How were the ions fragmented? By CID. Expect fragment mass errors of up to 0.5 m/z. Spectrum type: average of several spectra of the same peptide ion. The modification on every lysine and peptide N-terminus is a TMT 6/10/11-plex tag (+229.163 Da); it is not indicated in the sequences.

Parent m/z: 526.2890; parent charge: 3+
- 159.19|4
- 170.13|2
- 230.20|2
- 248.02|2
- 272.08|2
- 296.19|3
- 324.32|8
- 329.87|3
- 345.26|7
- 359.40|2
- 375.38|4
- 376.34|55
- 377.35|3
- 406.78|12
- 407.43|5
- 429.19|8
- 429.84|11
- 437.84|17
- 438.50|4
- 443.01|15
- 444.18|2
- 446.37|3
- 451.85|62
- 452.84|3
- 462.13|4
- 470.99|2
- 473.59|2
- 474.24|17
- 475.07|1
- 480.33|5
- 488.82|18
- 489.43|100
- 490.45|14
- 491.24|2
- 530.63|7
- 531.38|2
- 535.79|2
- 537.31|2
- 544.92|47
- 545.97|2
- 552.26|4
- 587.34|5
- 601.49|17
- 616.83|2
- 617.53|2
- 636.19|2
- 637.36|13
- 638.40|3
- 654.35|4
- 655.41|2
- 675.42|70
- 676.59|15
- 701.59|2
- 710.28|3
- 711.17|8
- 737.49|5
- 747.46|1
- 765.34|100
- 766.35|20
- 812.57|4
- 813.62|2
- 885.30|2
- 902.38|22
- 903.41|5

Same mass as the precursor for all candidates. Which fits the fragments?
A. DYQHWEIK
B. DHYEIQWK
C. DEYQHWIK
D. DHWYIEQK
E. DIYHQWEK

DEYQHWIK, candidate C.

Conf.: 99%
Interpreted peaks: immonium W 159.19; b1 345.26; y1 376.34; y1 M+1 377.35; y4(2+) 406.78; b5-18(2+) 443.01; b5(2+) 451.85; b2 474.24; b2 M+1 475.07; y2 489.43; y2 M+1 490.45; b6-18(2+) 535.79; b6(2+) 544.92; y6(2+) 552.26; b7(2+) 601.49; y7(2+) 616.83; b3 637.36; b3 M+1 638.40; y3 675.42; y3 M+1 676.59; b4 765.34; b4 M+1 766.35; y4 812.57; y4 M+1 813.62; b5 902.38; b5 M+1 903.41